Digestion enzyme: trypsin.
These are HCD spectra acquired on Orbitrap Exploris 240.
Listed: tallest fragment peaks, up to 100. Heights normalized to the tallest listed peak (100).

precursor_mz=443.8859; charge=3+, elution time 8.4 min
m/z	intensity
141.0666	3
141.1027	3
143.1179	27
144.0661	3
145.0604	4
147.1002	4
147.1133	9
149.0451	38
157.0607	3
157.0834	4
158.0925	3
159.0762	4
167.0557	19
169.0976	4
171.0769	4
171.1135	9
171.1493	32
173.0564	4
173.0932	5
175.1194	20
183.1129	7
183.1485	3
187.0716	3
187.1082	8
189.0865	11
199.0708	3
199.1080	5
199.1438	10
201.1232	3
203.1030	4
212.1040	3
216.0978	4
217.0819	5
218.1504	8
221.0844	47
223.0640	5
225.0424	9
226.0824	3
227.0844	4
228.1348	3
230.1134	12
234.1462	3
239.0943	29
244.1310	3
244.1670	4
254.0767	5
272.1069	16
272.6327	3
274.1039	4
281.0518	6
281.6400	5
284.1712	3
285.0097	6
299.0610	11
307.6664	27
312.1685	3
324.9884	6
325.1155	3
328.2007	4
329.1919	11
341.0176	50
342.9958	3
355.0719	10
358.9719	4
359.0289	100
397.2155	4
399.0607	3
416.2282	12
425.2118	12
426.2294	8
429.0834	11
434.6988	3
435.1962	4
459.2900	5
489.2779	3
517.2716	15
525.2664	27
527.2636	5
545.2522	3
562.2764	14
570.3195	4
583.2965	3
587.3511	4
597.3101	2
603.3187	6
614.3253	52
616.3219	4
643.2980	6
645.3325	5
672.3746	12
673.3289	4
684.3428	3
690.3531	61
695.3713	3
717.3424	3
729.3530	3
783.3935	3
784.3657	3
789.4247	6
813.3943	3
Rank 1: VQTSTETGNQHK
Reliability: 0.90
Formula: C53H88N18O22 | Monoisotopic mass: 1328.6321 Da | Share of listed intensity explained: 4% | Bonds covered: 6 of 11 | Precursor neutral mass: 1328.636 Da
Fragment matches:
- y1+, 147.1133
- b2+, 228.1348
- y2+, 284.1712
- b5+, 517.2716
- y5+, 583.2965
- y6+, 684.3428
- b7-H2O+, 729.3530
- y7+, 813.3943
Likely co-fragmented peptide: VVSNTVNR, charge 2, m/z 444.75; its peaks: y1+ 175.1194, b2+ 199.1438, y4+ 489.2779, y5+ 603.3187, y6+ 690.3531, y7+ 789.4247